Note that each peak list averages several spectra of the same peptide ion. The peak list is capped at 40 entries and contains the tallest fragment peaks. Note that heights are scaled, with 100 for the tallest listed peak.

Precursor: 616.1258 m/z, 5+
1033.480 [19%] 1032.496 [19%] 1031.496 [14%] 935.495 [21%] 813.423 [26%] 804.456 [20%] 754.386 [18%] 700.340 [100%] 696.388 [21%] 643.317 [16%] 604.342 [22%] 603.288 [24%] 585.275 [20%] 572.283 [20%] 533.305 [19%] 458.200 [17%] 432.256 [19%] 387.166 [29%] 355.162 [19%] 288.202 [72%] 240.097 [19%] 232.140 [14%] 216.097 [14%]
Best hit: QQFAQVTNPPIDPLREAHVMSLATSIGR
Match confidence: fairly confident
Mods: none
Calculated mass: 3075.5924 Da
Organism: Escherichia coli
Residues whose order the peaks leave open: Q1-Q5, V6-V19, S21-L22, S25-I26, G27-R28
Assignments:
232.140  y2
240.097  b2-NH3
387.166  b3-NH3
432.256  y4
458.200  b4-NH3
533.305  y5
585.275  b5-H2O
603.288  b5
604.342  y6
804.456  y8
935.495  y9

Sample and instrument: Taxon: Escherichia coli. Fragmentation by HCD.